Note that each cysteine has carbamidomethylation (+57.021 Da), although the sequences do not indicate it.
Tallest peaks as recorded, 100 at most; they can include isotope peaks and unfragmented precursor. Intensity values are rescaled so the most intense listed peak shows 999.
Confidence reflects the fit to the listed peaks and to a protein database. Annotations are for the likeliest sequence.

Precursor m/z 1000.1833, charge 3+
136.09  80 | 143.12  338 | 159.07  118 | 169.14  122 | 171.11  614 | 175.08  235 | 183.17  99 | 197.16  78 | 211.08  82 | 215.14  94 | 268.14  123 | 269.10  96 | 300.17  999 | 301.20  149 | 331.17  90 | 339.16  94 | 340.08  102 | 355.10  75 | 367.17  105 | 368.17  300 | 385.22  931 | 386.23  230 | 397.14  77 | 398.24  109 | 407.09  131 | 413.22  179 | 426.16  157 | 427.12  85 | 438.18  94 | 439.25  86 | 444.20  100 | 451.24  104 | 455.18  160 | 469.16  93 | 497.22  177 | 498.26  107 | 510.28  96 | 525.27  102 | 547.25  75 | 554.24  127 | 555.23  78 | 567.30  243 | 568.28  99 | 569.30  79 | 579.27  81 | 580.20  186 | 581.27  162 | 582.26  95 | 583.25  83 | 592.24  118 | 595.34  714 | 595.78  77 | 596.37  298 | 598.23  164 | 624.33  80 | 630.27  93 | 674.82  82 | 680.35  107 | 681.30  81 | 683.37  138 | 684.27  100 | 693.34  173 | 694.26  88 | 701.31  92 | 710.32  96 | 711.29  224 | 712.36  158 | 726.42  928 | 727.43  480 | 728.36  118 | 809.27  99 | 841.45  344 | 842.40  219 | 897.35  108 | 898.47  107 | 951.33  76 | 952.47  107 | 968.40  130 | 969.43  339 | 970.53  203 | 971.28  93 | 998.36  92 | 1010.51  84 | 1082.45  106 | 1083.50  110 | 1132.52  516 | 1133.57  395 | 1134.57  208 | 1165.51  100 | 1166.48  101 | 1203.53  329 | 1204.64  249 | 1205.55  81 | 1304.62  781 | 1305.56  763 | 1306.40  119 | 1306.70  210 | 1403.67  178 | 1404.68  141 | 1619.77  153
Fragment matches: 136.09 -> imm. Y, 143.12 -> a2, 159.07 -> imm. W, 171.11 -> b2, 175.08 -> y1, 300.17 -> b3, 367.17 -> y3-H2O, 368.17 -> y3-NH3, 385.22 -> y3, 386.23 -> y3 13C, 413.22 -> b4, 498.26 -> y4, 510.28 -> b5, 595.34 -> y5, 680.35 -> b7, 726.42 -> y6, 727.43 -> y6 13C, 841.45 -> y7, 842.40 -> y7 13C, 951.33 -> y8-H2O, 952.47 -> y8-NH3, 969.43 -> y8, 970.53 -> y8 13C, 1010.51 -> b11, 1132.52 -> y9, 1133.57 -> y9 13C, 1203.53 -> y10, 1204.64 -> y10 13C, 1304.62 -> y11, 1305.56 -> y11 13C, 1403.67 -> y12, 1404.68 -> y12 13C
ID: AVEIPAVGGDTIWANTVTAYQDMPIPLR [99%]
Elemental formula: C135H212N34O41S
Precursor mass error: +0.4 ppm
Explained intensity: 59%
Bonds covered: 17 of 27
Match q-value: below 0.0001
Protein's organism: Trichodesmium erythraeum
Observed mass: 2997.528 Da
Residues whose order the peaks leave open: A1-V2, A6-V7, G8-T11, I12-T16, P26-L27

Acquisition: Sample from Trichodesmium erythraeum IMS101. The protein sample was treated with trypsin for digestion. Source instrument: Orbitrap Fusion. Fragment masses are of low resolution, good to about 0.5 m/z.